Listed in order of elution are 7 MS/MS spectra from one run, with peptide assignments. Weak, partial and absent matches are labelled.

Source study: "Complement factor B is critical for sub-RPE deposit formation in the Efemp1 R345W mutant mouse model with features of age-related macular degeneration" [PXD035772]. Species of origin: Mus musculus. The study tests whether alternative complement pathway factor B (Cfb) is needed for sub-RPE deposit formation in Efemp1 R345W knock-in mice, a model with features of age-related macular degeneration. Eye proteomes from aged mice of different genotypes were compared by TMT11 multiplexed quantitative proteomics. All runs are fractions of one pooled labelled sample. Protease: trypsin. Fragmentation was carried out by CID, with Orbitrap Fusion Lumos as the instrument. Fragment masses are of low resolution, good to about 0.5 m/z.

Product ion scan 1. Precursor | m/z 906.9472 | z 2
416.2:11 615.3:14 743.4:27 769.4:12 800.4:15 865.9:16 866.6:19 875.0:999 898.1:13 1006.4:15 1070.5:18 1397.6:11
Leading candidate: (tmt)-GEAGAQGPM(ox)GPSGPAGAR
ID confidence: 90%
Fragment annotation:
  416.2 b2
  743.4 b6
  769.4 y9
  800.4 b7
  1070.5 y12

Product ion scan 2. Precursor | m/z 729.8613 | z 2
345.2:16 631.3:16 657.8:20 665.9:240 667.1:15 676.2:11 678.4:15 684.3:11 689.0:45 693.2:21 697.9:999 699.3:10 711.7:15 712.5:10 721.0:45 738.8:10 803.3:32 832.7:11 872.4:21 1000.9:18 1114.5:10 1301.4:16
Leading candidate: (tmt)-DAM(ox)M(ox)AMNGK(tmt)
ID confidence: 70%
Competing matches: (tmt)-DAMM(ox)AM(ox)NGK(tmt) 10%; (tmt)-DAM(ox)MAM(ox)NGK(tmt) 10%
These differ only in where the modification sits.
Fragment annotation for the first candidate:
  345.2 b1
  693.2 b4-NH3
  721.0 p-H2O 2+

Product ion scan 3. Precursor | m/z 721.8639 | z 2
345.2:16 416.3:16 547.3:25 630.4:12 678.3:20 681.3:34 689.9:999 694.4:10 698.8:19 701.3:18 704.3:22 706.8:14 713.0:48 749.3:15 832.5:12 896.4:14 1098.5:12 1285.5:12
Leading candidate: (tmt)-DAMMAM(ox)NGK(tmt)
ID confidence: 50%
Competing matches: (tmt)-DAM(ox)MAMNGK(tmt) 20%; (tmt)-DAMM(ox)AMNGK(tmt) 15%
These differ only in where the modification sits.
Fragment annotation for the first candidate:
  345.2 b1
  678.3 b4
  713.0 p-H2O 2+
  749.3 b5

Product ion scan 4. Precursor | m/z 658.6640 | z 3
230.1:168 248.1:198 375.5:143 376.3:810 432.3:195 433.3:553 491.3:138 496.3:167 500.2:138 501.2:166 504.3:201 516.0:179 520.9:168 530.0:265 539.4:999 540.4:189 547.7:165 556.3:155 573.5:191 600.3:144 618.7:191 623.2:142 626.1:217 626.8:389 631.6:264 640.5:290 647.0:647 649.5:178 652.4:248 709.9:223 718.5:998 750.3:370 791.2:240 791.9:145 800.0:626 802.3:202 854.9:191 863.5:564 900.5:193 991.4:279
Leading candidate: (tmt)-NM(ox)MQIQSDNQYK(tmt)
ID confidence: 85%
Competing matches: (tmt)-NMM(ox)QIQSDNQYK(tmt) 15%
These differ only in where the modification sits.
Fragment annotation for the first candidate:
  376.3 y1
  491.3 b2
  496.3 b6 2+
  539.4 y2
  540.4 y2 isotope
  556.3 y7 2+
  718.5 b10 2+
  750.3 b4
  800.0 b11 2+
  863.5 b5
  991.4 b6

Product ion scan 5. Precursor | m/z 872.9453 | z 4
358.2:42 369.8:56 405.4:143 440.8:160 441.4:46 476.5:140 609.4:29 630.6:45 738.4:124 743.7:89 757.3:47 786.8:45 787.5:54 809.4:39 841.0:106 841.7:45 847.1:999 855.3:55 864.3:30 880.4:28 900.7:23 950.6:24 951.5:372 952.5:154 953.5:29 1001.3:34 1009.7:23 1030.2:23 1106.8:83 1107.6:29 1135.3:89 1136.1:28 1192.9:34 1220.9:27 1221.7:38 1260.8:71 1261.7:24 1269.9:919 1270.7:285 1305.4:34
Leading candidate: (tmt)-GAPPGEAAAPGDGPGGGGSGGLSPEPSDRELVSK(tmt)
ID confidence: 90%
Fragment annotation:
  405.4 b7 2+
  440.8 b8 2+
  476.5 b9 2+
  609.4 b5
  630.6 y9 2+
  738.4 b6
  743.7 y11 2+
  757.3 y22 3+
  809.4 b7
  841.0 y25-H2O 3+
  847.1 y25 3+
  880.4 b8
  900.7 y15 2+
  951.5 b9
  952.5 b9 isotope
  1001.3 y18 2+
  1106.8 y21 2+ or b25-H2O 2+
  1135.3 y22 2+
  1192.9 y23 2+
  1269.9 y25 2+
  1305.4 y26 2+

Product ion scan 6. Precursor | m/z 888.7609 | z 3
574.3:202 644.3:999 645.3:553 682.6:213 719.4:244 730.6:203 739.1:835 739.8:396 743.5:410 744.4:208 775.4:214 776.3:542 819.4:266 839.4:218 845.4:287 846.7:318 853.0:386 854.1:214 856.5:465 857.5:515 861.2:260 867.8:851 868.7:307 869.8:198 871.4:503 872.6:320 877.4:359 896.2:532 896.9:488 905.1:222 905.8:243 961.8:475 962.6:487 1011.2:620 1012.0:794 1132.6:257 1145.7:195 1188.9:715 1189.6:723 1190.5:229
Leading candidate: (tmt)-EGESSGSQEDQLC(cam)TALVNQLNR
ID confidence: 90%
Fragment annotation:
  644.3 y5
  645.3 y5 isotope
  682.6 b11 2+
  719.4 b5
  739.1 b12 2+
  743.5 y6
  744.4 y6 isotope
  776.3 b6
  839.4 y7-NH3
  845.4 b7-H2O
  856.5 y7
  905.1 b15 2+
  961.8 b16 2+
  1011.2 b17 2+
  1188.9 b20 2+

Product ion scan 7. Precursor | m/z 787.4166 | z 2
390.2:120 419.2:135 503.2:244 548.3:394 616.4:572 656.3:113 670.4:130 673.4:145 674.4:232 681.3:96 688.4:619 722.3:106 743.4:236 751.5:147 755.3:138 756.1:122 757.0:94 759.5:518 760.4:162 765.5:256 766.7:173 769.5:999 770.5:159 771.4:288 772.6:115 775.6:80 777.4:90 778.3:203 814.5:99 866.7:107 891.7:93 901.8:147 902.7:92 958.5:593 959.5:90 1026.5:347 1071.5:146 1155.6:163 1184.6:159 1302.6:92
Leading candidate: (tmt)-C(cam)LLPTPDEFPR
ID confidence: 99%
Fragment annotation:
  390.2 b1
  419.2 y3
  503.2 b2
  548.3 y4
  616.4 b3
  778.3 p-H2O 2+
  814.5 b5
  958.5 y8
  959.5 y8 isotope
  1026.5 b7
  1071.5 y9
  1155.6 b8
  1184.6 y10
  1302.6 b9